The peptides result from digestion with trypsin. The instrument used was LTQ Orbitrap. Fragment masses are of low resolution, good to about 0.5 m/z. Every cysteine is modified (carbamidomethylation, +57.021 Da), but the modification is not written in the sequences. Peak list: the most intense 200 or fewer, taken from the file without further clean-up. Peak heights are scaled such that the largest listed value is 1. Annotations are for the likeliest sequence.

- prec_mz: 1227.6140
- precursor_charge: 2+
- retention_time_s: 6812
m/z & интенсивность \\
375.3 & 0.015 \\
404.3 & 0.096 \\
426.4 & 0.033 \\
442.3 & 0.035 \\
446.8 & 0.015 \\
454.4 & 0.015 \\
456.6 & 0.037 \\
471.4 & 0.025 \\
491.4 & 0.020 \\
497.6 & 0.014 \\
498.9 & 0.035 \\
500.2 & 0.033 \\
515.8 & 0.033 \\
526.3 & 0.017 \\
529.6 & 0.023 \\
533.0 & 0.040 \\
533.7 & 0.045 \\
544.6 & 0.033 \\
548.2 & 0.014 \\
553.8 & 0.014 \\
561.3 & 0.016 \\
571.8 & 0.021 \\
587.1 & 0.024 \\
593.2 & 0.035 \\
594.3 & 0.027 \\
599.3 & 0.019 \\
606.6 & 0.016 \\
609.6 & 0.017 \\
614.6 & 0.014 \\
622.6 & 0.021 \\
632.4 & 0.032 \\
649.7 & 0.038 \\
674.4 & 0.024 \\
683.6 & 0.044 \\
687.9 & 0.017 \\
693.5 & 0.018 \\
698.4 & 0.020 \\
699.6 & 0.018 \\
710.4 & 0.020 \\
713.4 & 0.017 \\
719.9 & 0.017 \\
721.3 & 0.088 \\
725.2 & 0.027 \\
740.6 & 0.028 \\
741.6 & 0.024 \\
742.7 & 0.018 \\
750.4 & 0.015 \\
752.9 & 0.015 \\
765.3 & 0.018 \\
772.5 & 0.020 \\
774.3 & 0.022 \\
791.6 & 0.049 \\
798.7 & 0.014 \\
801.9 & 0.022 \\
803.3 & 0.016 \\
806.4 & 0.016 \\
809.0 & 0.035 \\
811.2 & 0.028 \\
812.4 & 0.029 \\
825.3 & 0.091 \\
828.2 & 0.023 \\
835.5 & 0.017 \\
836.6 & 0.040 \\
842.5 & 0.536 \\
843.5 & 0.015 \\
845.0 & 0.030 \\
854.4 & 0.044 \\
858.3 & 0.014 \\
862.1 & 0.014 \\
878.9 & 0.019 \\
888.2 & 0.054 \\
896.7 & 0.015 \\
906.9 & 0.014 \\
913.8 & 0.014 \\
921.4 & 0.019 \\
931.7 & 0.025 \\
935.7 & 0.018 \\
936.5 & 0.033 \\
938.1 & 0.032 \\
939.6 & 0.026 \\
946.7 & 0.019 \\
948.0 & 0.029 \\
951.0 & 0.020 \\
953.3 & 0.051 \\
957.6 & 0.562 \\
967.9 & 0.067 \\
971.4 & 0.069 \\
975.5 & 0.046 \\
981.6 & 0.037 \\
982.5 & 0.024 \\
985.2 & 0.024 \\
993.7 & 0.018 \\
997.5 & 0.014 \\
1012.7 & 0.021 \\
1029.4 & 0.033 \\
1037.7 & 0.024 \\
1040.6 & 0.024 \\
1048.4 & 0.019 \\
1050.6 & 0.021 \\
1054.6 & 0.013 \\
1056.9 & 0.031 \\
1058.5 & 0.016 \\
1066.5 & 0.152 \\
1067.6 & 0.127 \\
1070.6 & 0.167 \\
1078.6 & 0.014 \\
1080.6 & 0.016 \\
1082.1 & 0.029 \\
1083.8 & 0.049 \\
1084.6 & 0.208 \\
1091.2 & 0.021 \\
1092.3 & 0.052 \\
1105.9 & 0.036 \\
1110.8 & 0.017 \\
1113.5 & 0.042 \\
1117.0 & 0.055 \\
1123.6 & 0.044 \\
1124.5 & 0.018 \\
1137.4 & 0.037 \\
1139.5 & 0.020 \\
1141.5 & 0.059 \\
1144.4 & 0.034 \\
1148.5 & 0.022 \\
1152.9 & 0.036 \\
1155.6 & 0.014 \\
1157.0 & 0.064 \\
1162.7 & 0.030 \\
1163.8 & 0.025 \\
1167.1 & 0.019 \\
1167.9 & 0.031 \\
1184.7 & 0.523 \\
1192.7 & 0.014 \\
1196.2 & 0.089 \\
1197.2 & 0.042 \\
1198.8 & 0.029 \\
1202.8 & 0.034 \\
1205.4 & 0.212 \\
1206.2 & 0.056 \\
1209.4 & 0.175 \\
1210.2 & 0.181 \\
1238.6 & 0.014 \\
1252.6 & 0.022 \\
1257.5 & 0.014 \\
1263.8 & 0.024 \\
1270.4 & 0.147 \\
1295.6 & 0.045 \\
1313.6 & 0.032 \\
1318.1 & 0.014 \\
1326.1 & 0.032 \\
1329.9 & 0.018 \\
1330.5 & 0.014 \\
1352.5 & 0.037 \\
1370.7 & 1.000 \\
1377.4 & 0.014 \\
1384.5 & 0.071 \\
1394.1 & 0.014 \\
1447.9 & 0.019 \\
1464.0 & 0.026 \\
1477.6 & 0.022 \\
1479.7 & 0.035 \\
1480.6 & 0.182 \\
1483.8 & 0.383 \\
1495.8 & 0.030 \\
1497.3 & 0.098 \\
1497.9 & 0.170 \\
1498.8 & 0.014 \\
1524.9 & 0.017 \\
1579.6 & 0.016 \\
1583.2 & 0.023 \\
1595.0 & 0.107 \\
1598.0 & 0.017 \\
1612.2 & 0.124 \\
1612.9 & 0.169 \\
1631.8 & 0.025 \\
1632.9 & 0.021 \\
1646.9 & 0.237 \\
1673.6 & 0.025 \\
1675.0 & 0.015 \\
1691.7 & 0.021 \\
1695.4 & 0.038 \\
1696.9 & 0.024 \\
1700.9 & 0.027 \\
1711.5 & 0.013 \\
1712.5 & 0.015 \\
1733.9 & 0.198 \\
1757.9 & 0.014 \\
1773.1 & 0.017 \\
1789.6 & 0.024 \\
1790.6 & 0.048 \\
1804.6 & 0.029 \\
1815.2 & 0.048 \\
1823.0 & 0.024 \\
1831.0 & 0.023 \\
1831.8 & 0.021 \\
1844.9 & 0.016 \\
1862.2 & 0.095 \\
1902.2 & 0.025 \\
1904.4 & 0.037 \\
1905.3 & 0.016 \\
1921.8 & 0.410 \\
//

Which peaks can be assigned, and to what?
404.3,y4
632.4,y6
842.5,y8
957.6,y9
1070.6,y10
1184.7,y11
1370.7,y13
1483.8,y14
1646.9,y15
1733.9,y16
593.2,b5
721.3,b6
971.4,b8
1084.6,b9
1141.5,b10
1497.9,b13
1612.9,b14
1823.0,b16
1921.8,b17
939.6,y9-18
1066.5,b9-18
1123.6,b10-18
1252.6,b11-18
1479.7,b13-18
1480.6,b13-17
1113.5,a10
843.5,y8 iso1
1498.8,b13 iso1

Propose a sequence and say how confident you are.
{"CITAFQSYIGENIDPLVELSGK": "firm, 99%"}

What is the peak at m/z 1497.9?
m/z 1497.9 is assigned as b13, that is, the first 13 residues (CITAFQSYIGENI), charge 1+.

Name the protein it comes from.
Adenylyl cyclase-associated protein (SRV2, P17555), residues 77 to 98.